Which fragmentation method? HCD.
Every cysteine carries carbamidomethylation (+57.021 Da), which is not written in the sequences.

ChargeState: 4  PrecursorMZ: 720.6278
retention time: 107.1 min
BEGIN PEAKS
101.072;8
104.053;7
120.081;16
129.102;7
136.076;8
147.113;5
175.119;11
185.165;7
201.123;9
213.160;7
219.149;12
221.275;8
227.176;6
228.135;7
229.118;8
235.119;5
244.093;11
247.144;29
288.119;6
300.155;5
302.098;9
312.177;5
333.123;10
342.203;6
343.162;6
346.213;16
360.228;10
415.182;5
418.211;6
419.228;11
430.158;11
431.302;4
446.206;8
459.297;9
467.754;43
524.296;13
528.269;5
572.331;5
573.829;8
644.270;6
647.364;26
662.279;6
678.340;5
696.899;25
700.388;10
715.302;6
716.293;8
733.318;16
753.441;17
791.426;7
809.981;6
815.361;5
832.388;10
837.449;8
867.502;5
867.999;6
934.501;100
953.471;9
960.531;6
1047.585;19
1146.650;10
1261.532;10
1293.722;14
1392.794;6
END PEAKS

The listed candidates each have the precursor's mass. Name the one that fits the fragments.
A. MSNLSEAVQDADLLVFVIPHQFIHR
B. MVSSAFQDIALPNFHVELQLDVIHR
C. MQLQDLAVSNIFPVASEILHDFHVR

Candidate A, MSNLSEAVQDADLLVFVIPHQFIHR. The matched b and y ions number 26 for A, 2 for B and 1 for C.

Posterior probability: 0.99
Peaks accounted for: 175.12 is y1 | 312.18 is y2 | 572.33 is y4 | 700.39 is y5 | 837.45 is y6 | 419.23 is y6++ | 934.50 is y7 | 467.75 is y7++ | 1047.59 is y8 | 524.30 is y8++ | 1146.65 is y9 | 573.83 is y9++ | 1293.72 is y10 | 647.36 is y10++ | 1392.79 is y11 | 696.90 is y11++ | 753.44 is y12++ | 809.98 is y13++ | 867.50 is y14++ | 960.53 is y16++ | 333.12 is b3 | 446.21 is b4 | 662.28 is b6 | 733.32 is b7 | 832.39 is b8 | 1261.53 is b12 | 644.27 is b6-H2O | 715.30 is b7-H2O | 716.29 is b7-NH3 | 815.36 is b8-NH3 | 418.21 is a4 | 185.17 is internal-LV-CO | 201.12 is internal-LS | 213.16 is internal-LV | 219.15 is internal-VF-CO | 227.18 is internal-LL | 228.14 is internal-NL | 229.12 is internal-DL | 235.12 is internal-PH | 244.09 is internal-QD | 247.14 is internal-VF | 288.12 is internal-SEA | 300.16 is internal-EAV | 302.10 is internal-DAD | 342.20 is internal-DLL | 343.16 is internal-VQD | 346.21 is internal-VFV | 360.23 is internal-LVF | 415.18 is internal-DADL | 430.16 is internal-QDAD | 459.30 is internal-LVFV | 101.07 is imm(Q) | 104.05 is imm(M) | 120.08 is imm(F) | 868.00 is y14++ isotope